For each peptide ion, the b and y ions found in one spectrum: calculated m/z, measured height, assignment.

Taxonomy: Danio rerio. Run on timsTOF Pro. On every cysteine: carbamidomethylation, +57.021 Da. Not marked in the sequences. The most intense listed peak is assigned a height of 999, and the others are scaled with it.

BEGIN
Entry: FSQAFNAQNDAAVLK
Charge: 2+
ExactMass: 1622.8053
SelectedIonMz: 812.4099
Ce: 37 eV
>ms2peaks
260.197,889 y2;359.265,457 y3;363.166,999 b3;430.302,474 y4;434.203,364 b4;
501.340,618 y5;581.272,330 b5;616.366,880 y6;695.315,559 b6;730.409,957 y7;
766.352,245 b7;858.468,542 y8;894.410,466 b8;929.505,76 y9;1043.548,296 y10;
1190.616,440 y11;1194.517,152 b11;1265.555,398 b12;1364.623,152 b13
END

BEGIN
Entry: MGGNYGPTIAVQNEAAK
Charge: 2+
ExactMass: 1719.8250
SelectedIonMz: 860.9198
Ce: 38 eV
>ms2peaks
246.091,588 b3;289.187,735 y3;360.134,999 b4;418.230,793 y4;523.197,779 b5;
532.273,720 y5;580.218,426 b6;660.331,558 y6;677.271,353 b7;759.400,779 y7;
778.319,176 b8;830.437,999 y8;891.403,279 b9;943.521,441 y9;962.440,470 b10;
1044.568,338 y10;1061.508,602 b11;1141.621,162 y11;1189.567,147 b12;1198.643,338 y12;
1361.706,294 y13;1432.653,382 b14;1503.690,279 b15
END

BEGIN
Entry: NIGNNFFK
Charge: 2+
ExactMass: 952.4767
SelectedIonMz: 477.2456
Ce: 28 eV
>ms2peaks
285.156,112 b3;294.181,84 y2;399.199,50 b4;441.250,142 y3;513.242,52 b5;
555.293,99 y4;669.336,58 y5;726.357,999 y6;839.441,43 y7
END

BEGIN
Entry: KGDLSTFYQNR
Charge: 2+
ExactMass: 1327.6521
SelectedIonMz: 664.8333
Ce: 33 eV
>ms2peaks
301.151,402 b3;414.235,144 b4;417.220,422 y3;501.267,371 b5;580.284,999 y4;
602.314,93 b6;727.352,371 y5;749.383,360 b7;828.400,412 y6;912.446,103 b8;
915.432,474 y7;1028.516,196 y8;1143.543,206 y9;1200.564,258 y10
END

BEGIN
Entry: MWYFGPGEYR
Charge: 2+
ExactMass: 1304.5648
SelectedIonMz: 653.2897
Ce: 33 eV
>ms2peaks
318.127,999 b2;338.182,307 y2;467.225,211 y3;481.190,570 b3;524.246,474 y4;
621.299,487 y5;678.321,922 y6;685.280,135 b5;825.389,410 y7;988.452,384 y8;
1174.532,263 y9
END

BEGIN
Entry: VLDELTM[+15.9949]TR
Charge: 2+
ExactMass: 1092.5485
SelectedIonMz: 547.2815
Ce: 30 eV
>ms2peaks
213.160,473 b2;276.167,442 y2;328.187,620 b3;423.202,515 y3;457.229,536 b4;
524.250,442 y4;570.313,263 b5;637.334,747 y5;671.361,431 b6;766.376,936 y6;
818.396,831 b7;881.403,999 y7;994.487,442 y8
END